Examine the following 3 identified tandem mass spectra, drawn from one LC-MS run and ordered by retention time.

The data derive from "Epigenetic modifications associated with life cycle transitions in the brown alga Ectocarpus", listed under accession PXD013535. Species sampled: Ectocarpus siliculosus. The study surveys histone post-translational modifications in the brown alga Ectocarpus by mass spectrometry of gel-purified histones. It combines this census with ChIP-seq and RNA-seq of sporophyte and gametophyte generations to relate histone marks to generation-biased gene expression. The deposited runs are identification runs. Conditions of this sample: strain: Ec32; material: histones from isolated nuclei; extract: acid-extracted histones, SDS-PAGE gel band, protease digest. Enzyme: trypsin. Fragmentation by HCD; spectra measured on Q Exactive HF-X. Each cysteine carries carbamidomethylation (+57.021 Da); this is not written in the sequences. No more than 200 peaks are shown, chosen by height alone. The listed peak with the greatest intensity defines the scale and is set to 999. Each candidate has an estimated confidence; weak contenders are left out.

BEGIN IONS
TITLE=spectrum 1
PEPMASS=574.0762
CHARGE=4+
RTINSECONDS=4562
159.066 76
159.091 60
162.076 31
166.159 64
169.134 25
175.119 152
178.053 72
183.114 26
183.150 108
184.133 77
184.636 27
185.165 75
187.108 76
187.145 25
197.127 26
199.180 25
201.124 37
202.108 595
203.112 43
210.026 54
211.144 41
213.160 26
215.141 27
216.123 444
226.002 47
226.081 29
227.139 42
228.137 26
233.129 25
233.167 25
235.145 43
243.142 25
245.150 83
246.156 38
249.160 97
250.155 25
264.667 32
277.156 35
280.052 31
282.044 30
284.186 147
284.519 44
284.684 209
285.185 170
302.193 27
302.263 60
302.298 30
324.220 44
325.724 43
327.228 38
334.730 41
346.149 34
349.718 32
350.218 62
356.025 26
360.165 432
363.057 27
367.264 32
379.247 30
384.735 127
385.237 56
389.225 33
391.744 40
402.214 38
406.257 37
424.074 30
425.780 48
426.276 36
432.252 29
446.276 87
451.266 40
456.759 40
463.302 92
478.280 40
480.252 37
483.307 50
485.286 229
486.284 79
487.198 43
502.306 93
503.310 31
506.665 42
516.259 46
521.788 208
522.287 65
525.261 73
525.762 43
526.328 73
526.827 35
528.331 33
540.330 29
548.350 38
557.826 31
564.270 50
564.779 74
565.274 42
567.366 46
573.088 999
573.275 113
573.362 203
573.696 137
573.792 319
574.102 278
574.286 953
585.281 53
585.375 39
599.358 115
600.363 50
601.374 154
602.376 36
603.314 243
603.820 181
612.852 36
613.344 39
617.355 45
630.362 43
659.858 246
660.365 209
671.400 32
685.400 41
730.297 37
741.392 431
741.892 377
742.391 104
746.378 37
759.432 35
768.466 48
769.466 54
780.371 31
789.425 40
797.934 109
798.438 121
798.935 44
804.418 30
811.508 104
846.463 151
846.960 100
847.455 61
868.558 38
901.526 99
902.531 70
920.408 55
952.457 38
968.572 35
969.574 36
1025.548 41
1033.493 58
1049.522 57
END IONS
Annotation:
175.119,y1 +R
446.276,y4 +SLA
521.788,y9++
603.314,y10++ +Y
659.858,y11++ +I
741.392,y12++ +Y
797.934,y13++ +L
846.463,y14++ +P
389.225,b3 +M[+15.9949]KL
502.306,b4 +L
601.374,b5 +V
349.718,b6++ +P
811.508,b7 +L
406.257,b7++
1025.548,y9-NH3
789.425,y13-NH3++
485.286,b4-NH3
243.142,b4-NH3++
617.355,b10-NH3++
557.826,parent-CH4SO++++
350.218,b6++ iso1
503.310,b4 iso1
522.287,y9++ iso1
602.376,b5 iso1
603.820,y10++ iso1
660.365,y11++ iso1
741.892,y12++ iso1
742.391,y12++ iso2
798.438,y13++ iso1
798.935,y13++ iso2
846.960,y14++ iso1
847.455,y14++ iso2
Peptide: M[+15.9949]KLLVPLYIYPLRDDSLAR selected as M+1
Match probability: 99%

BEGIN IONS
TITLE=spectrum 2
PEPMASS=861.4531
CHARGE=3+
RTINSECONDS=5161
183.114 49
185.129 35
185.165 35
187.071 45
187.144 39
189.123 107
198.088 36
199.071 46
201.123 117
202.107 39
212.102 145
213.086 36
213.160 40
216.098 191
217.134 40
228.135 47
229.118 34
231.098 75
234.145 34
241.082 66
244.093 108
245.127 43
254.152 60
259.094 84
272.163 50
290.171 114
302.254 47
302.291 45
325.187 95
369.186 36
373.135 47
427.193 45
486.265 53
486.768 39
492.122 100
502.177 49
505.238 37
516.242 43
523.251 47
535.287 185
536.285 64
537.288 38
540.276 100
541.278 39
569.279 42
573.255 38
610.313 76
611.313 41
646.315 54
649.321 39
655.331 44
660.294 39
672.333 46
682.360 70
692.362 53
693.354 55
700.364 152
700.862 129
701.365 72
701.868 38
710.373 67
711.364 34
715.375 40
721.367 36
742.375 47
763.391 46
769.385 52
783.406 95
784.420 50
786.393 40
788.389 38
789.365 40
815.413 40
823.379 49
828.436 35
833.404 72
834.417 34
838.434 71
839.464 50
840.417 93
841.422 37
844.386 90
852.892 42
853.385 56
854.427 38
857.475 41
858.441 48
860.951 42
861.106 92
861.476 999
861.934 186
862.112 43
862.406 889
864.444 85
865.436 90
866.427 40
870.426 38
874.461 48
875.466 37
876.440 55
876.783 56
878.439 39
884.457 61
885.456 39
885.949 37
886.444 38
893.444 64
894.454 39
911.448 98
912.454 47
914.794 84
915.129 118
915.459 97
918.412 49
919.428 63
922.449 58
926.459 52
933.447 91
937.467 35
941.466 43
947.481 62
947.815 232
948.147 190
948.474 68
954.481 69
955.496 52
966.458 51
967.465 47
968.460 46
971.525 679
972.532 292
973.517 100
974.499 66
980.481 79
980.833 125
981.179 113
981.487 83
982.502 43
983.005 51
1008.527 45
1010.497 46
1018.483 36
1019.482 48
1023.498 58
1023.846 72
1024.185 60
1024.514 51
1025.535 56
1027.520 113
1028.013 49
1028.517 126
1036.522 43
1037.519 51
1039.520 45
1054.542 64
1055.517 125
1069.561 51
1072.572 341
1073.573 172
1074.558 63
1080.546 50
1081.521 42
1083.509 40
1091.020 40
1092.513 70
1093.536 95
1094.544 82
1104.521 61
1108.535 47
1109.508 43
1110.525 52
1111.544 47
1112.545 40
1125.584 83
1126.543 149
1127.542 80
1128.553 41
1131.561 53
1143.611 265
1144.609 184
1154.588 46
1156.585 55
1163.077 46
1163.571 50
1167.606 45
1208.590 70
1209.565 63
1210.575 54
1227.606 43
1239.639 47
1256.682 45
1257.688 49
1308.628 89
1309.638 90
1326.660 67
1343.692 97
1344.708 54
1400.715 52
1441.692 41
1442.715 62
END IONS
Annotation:
189.123,y2 +GL
290.171,y3 +T
874.461,y8
971.525,y9 +P
486.265,y9++
1072.572,y10 +T
1143.611,y11 +A
1256.682,y12 +L
216.098,b2 +TN
427.193,b4 +PN
540.276,b5 +L
710.373,b7 +GL
926.459,b9 +DT
1126.543,b11 +EA
1326.660,b13 +LS
272.163,y3-H2O
1125.584,y11-H2O
1069.561,y21-H2O++
198.088,b2-H2O
199.071,b2-NH3
523.251,b5-NH3
692.362,b7-H2O
693.354,b7-NH3
1108.535,b11-H2O
1109.508,b11-NH3
1308.628,b13-H2O
1309.638,b13-NH3
325.187,internal-PNL
569.279,internal-PSRNN
682.360,internal-PSRNNI
486.768,y9++ iso1
541.278,b5 iso1
875.466,y8 iso1
972.532,y9 iso1
1073.573,y10 iso1
1127.542,b11 iso1
1128.553,b11 iso2
1144.609,y11 iso1
1257.688,y12 iso1
Peptide: TNPNLGLDTEALSLATPSRNNITGL
Match probability: 99%

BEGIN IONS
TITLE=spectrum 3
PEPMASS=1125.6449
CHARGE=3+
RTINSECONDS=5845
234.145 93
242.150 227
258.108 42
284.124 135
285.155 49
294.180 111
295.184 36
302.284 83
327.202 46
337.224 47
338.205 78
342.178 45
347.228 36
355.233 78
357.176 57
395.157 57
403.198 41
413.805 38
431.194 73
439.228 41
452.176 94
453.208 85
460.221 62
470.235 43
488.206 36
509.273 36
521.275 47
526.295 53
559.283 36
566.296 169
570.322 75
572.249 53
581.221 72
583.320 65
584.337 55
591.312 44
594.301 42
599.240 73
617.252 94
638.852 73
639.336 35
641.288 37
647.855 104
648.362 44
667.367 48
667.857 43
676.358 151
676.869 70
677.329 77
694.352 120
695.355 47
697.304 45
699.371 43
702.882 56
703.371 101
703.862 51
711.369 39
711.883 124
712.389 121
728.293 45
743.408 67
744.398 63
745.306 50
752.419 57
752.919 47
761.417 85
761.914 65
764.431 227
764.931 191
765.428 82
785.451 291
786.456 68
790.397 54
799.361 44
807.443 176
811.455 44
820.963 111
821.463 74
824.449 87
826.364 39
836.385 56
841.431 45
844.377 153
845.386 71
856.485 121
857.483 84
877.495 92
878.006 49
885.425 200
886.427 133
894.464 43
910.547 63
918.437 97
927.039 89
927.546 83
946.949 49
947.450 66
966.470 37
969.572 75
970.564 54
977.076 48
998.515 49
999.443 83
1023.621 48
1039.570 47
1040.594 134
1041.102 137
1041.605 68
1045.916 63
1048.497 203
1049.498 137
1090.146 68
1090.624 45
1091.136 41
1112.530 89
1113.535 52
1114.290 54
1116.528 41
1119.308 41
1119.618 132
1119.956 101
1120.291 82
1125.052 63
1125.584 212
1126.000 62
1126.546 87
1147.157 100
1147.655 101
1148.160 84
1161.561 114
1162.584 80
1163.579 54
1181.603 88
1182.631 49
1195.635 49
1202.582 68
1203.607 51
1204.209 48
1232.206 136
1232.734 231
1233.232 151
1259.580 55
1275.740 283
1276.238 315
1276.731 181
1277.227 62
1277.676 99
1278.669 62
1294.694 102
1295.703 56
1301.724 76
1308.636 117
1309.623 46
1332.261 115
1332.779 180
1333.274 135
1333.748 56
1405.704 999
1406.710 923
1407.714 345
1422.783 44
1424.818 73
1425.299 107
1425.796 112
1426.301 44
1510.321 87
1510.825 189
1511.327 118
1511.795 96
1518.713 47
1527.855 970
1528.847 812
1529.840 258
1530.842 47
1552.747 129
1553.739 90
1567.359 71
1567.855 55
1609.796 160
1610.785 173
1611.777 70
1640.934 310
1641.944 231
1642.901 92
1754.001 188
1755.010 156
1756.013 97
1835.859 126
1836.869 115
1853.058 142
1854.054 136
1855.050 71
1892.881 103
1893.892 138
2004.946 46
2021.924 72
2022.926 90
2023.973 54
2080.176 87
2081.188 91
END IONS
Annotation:
234.145,y2 +SK
347.228,y3 +I
785.451,y7
856.485,y8 +A
969.572,y9 +L
1301.724,y12 +GFK
1527.855,y14 +PE
764.431,y14++
1640.934,y15 +L
820.963,y15++
1754.001,y16 +I
877.495,y16++
1853.058,y17 +V
927.039,y17++
2080.176,y20 +GAV
1040.594,y20++
1090.146,y21++ +V
1147.157,y22++ +N
1232.206,y24++ +GL
1275.740,y25++ +S
1332.261,y26++ +L
1424.818,y28++ +GQ
1510.321,y30++ +GN
242.150,b2 +QI
355.233,b3 +L
526.295,b5 +GN
583.320,b6 +G
711.369,b7 +Q
824.449,b8 +L
1195.635,b12
1294.694,b13 +V
1422.783,b15 +GA
1510.825,y14-NH3
337.224,b3-H2O
338.205,b3-NH3
509.273,b5-NH3
566.296,b6-NH3
694.352,b7-NH3
807.443,b8-NH3
894.464,b9-NH3
1277.676,b13-NH3
1333.748,b14-H2O
1119.308,parent-H2O+++
1119.618,parent-NH3+++
284.124,internal-PEG
285.155,internal-LGN
327.202,internal-LNV
439.228,internal-PNNL
559.283,internal-PEGFK
695.355,b7-NH3 iso1
764.931,y14++ iso1
765.428,y14++ iso2
786.456,y7 iso1
821.463,y15++ iso1
857.483,y8 iso1
927.546,y17++ iso1
1041.102,y20++ iso1
1041.605,y20++ iso2
1119.956,parent-NH3+++ iso1
1120.291,parent-NH3+++ iso2
1147.655,y22++ iso1
1148.160,y22++ iso2
1276.238,y25++ iso1
1276.731,y25++ iso2
1277.227,y25++ iso3
1278.669,b13-NH3 iso1
1295.703,b13 iso1
1528.847,y14 iso1
1529.840,y14 iso2
1530.842,y14 iso3
1641.944,y15 iso1
1755.010,y16 iso1
1756.013,y16 iso2
1854.054,y17 iso1
1855.050,y17 iso2
2081.188,y20 iso1
Peptide: QILGNGQLSGLNVGAVVILPEGFKLAPNNLISK selected as M+1
Match probability: 99%